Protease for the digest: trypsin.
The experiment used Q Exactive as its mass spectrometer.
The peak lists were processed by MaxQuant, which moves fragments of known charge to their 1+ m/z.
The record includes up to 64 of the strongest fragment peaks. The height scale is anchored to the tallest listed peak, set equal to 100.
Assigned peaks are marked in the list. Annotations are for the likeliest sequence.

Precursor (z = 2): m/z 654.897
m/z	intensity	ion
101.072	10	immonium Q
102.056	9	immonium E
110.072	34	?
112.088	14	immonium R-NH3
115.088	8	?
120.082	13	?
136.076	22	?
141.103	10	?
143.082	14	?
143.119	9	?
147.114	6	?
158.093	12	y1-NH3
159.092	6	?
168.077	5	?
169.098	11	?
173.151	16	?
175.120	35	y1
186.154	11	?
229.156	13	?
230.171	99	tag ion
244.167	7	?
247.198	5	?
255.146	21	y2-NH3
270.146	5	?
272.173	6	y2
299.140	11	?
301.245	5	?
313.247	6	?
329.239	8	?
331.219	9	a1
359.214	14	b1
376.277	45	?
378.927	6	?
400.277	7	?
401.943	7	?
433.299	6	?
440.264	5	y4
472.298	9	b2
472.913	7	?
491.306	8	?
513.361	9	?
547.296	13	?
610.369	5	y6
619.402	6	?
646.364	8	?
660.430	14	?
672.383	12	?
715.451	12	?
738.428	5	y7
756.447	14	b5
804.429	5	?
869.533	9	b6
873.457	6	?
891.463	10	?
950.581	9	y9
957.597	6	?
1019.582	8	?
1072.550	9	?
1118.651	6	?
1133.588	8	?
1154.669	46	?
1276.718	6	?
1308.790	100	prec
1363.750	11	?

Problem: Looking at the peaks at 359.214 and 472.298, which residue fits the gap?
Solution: The interval measures 113.084 and matches leucine or isoleucine (L/I), residue mass 113.084.

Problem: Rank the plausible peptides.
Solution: [TMT6plex]-ELVQGLPAPR - secure

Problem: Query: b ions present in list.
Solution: b1, b2, b5 and b6.

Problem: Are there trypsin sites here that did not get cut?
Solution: Missed sites: 0.

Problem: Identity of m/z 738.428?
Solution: The identity of the m/z 738.428 peak is y7: the last 7 residues (QGLPAPR), charge 1+.

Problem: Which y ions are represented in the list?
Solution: y1, y2, y4, y6, y7 and y9.